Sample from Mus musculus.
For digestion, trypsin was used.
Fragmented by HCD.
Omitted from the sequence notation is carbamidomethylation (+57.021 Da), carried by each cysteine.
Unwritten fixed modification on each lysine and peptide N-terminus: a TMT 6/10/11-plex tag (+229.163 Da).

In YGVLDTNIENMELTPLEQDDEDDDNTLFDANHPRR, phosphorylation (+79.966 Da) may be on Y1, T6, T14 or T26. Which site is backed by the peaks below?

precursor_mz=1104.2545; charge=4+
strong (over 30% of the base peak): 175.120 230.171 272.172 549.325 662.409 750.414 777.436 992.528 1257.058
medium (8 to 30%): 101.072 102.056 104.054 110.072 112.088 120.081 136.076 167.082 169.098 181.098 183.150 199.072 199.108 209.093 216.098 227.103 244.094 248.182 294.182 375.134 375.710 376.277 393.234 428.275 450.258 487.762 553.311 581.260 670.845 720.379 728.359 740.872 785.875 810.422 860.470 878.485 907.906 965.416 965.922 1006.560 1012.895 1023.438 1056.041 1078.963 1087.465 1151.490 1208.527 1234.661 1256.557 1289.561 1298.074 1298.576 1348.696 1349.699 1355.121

The observation of b6 at 878.485, b7 at 992.528 and b9 at 1234.661 is consistent with T14 and inconsistent with T6. Evidence: y11(2+) at 670.845, y13(2+) at 785.875 and y21(2+) at 1256.557. Fits T14. Does not fit T26. b3 at 549.325, b5 at 777.436 and b7 at 992.528 can be matched with the modification on T14, but not with it on Y1. YGVLDTNIENMELT(ph)PLEQDDEDDDNTLFDANHPRR, with T14 as the site.

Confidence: near certain
Ion assignments: [(992.528, "b7"), (777.436, "b5"), (549.325, "b3"), (175.120, "y1"), (230.171, "cleaved tag"), (662.409, "b4"), (1257.058, "y21(2+) 13C"), (750.414, "y6"), (878.485, "b6"), (1256.557, "y21(2+)"), (1298.576, "y22-H3PO4(2+) 13C"), (965.922, "y16(2+) 13C"), (1234.661, "b9"), (670.845, "y11(2+)"), (102.056, "imm. E"), (375.710, "y6(2+)"), (785.875, "y13(2+)"), (110.072, "imm. H"), (136.076, "imm. Y"), (216.098, "int. TN"), (104.054, "imm. M"), (860.470, "b6-H2O"), (428.275, "y3"), (120.081, "imm. F"), (965.416, "y16(2+)"), (1349.699, "b10 13C"), (728.359, "y12(2+)"), (1151.490, "y19(2+)"), (1348.696, "b10"), (375.134, "int. ENM"), (907.906, "y15(2+)"), (1298.074, "y22-H3PO4(2+)"), (450.258, "b2"), (244.094, "int. EN"), (393.234, "b1"), (112.088, "imm. R-NH3"), (101.072, "imm. Q")]